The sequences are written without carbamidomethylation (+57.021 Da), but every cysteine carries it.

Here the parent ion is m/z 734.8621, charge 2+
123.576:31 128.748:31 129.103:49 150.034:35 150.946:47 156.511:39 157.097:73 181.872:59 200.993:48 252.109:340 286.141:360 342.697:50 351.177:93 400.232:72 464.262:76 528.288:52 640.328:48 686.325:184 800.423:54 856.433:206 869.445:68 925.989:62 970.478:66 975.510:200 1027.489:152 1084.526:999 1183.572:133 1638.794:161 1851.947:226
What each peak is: a2 at 129.10, b2 at 157.10, b3 at 286.14, y6 at 686.33, y8 at 856.43, y9 at 970.48, y10 at 1027.49, y11 at 1084.53, y12 at 1183.57
Likeliest peptide: VGEVGGNGLGFYGSR
Estimated probability: 0.99
Modified residues: none | Chemical formula: C64H97N19O21 | Theoretical neutral mass: 1467.7106 Da | Precursor mass error: -0.7 ppm | Species: Trichoplusia ni | Measured neutral mass: 1467.710 Da | Order not shown by the fragments: V1-G2, G8-L9, G10-R15

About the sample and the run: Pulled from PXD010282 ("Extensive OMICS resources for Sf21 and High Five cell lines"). The study's record names Spodoptera frugiperda and Trichoplusia ni. Sample details: strain: High Five; material: cells; extract: tryptic peptides, high pH reversed-phase prefractionated; method: MaxQuant Andromeda peak list, HCD FTMS. Proteins were proteolysed with trypsin. Fragment m/z values are singly charged equivalents where a charge could be assigned, and as recorded otherwise.